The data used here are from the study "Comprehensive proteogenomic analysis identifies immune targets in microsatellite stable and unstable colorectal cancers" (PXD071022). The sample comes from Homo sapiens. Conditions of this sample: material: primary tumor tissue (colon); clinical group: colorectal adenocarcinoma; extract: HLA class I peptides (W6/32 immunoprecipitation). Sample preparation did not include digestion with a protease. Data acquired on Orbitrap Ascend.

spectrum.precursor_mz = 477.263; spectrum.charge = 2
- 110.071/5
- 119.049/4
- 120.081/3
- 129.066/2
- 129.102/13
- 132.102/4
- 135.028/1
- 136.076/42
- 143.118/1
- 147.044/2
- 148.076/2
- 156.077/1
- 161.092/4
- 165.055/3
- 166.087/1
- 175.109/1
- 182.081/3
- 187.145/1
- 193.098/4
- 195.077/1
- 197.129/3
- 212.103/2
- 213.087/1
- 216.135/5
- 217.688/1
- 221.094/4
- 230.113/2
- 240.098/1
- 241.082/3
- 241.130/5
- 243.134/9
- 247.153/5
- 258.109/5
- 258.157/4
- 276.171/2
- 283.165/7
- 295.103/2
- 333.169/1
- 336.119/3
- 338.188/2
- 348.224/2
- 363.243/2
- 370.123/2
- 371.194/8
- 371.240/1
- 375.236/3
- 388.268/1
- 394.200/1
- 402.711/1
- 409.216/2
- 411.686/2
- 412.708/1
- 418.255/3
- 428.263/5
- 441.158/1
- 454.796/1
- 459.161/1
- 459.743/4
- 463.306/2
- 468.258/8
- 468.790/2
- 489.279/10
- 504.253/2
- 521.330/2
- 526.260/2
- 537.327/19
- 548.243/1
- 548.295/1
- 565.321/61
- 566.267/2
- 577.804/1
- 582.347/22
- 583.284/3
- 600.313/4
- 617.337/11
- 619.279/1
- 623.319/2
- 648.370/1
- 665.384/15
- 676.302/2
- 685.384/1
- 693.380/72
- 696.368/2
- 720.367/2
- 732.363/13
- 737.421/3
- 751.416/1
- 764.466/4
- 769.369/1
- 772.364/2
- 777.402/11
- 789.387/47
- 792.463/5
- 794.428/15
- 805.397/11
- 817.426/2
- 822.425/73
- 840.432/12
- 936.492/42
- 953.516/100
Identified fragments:
ion	m/z
y_1 +L	132.102
y_4 +HQE	526.260
y_5 +G	583.284
y_6 +I	696.368
b_2 +TR	258.157
b_3 +I	371.240
b_4 +G	428.263
b_5 +H	565.321
b_5²⁺	283.165
b_6 +Q	693.380
b_7 +E	822.425
y_2-H2O	243.134
y_3-H2O	371.194
b_2-NH3	241.130
b_5-NH3	548.295
b_6-H2O²⁺	338.188
b_7-NH3	805.397
b_7-H2O²⁺	402.711
a_5	537.327
a_6	665.384
a_7	794.428
precursor-H2O²⁺	468.258
precursor	953.516
imm H	110.071
Assignment: TRIGHQEL (prob. 0.99)
Molecular formula: C40H68N14O13
Matched intensity: 54%
Bond coverage: 6 of 7
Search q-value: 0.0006
Precursor neutral mass: 952.511 Da
Residues whose order the peaks leave open: T1-R2
Further peaks fit a co-eluting peptide: YGDQNSRL, 2+, precursor 476.73. Ions: b_2 221.094, b_3 336.119, y_3 375.236, y_4 489.279, y_5 617.337, y_6 732.363, y_7 789.387